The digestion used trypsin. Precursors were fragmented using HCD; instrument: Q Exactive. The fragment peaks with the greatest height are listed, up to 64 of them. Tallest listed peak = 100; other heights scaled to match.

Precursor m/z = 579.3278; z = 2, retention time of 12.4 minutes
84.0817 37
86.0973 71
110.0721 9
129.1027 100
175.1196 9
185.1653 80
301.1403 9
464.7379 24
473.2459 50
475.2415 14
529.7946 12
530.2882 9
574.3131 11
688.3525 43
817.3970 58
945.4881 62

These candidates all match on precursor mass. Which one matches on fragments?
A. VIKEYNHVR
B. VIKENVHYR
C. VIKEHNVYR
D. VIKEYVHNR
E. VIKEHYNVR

B

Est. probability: 99%
Peak identities:
mz,ion
185.1653,a2
86.0973,imm(L/I)
945.4881,y7
817.3970,y6
473.2459,y7²⁺
688.3525,y5
84.0817,imm(K-NH3)
464.7379,y7-NH3²⁺
475.2415,y3
529.7946,y8²⁺
574.3131,y4
175.1196,y1
110.0721,imm(H)